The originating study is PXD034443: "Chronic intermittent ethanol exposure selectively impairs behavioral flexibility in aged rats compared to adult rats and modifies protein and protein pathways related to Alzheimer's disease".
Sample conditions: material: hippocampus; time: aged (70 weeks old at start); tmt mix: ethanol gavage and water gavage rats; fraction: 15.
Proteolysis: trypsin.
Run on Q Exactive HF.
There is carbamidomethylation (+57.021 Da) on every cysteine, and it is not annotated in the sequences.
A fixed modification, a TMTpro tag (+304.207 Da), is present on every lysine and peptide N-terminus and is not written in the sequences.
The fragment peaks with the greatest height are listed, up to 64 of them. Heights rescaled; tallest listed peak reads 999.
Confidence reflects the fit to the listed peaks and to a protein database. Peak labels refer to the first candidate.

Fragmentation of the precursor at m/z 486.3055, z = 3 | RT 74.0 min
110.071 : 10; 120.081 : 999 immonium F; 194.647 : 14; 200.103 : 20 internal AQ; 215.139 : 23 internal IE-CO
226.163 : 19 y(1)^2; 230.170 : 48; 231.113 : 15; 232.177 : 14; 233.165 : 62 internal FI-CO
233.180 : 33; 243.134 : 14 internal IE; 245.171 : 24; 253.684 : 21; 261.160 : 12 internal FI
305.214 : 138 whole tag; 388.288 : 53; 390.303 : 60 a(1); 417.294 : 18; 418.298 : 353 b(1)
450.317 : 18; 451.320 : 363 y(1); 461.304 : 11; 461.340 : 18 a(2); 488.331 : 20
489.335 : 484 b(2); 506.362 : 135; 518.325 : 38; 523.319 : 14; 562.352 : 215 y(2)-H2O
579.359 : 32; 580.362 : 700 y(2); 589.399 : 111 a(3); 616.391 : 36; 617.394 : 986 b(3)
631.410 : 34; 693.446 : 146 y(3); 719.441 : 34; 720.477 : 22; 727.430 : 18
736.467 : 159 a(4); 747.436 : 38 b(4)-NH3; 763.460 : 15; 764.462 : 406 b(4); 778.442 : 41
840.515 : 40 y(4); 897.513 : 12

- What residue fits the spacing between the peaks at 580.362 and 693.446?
  The match is leucine or isoleucine (L/I): gap 113.084, residue mass 113.084.

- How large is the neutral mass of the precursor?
  Result 1455.895 Da; calc: (m/z − 1.00728) × 3.

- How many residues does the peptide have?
  The peptide has 7 residues.

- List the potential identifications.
  LAQFIEK [99%]

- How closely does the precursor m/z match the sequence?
  Referenced to the computed m/z of 486.3055, the error is 0.0 ppm.

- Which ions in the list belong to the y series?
  y1, y2, y3 and y4.

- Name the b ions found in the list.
  b1, b2, b3 and b4.

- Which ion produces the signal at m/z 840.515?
  m/z 840.515, ion y(4), the last 4 residues (FIEK), charge 1+.